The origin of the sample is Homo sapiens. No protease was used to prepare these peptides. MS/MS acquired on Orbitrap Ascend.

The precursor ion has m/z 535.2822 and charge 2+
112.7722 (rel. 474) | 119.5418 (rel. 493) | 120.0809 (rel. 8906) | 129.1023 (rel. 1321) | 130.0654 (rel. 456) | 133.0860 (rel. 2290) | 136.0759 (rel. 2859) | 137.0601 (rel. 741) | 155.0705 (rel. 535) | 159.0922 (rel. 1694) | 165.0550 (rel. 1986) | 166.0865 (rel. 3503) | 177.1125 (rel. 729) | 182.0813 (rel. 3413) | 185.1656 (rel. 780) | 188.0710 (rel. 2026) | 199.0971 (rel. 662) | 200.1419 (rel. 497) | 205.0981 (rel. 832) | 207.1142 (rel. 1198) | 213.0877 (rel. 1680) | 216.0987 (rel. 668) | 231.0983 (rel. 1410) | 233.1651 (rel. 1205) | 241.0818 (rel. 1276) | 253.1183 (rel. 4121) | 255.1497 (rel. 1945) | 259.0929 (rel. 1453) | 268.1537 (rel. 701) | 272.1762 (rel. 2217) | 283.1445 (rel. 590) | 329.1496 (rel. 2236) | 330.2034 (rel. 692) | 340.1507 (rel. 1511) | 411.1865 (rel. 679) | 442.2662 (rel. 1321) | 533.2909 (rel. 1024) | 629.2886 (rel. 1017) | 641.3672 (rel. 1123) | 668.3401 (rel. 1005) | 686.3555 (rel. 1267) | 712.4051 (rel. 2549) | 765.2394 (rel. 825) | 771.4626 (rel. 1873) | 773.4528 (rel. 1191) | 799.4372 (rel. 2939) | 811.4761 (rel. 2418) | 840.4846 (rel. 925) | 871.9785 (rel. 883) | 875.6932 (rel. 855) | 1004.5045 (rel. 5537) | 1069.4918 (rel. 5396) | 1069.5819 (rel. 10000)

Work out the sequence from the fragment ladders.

The neutral mass calculated from the precursor m/z 535.2822 and charge 2+ is 1068.550 Da.

y fragments, read from the C-terminus, starting with one water and one proton (19.018):
y1 166.0865: +147.0687 = F
y2 253.1183: +87.0318 = S
y(n) 641.3672: +388.2489 = an unresolved gap
y(n) 712.4051: +71.0379 = A
y(n) 811.4761: +99.0710 = V
Mass difference, last y ion to MH+: 258.08 = possibly E + E

Together the steps give <gap 258.08>VA<gap 388.2489>SF, with each open stretch written as its mass.

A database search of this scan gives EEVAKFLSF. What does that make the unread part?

258.08: EE, 258.085 by calculation
388.2489: KFL, 388.247 by calculation
Peptide mass: 1068.549 Da (calculated).

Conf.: 99%
Peak annotations:
m/z 120.0809: imm(F)
m/z 166.0865: y_1
m/z 231.0983: a_2
m/z 241.0818: b_2-H2O
m/z 253.1183: y_2
m/z 259.0929: b_2
m/z 340.1507: b_3-H2O
m/z 411.1865: b_4-H2O
m/z 641.3672: y_5
m/z 686.3555: b_6-H2O
m/z 712.4051: y_6
m/z 799.4372: b_7-H2O
m/z 811.4761: y_7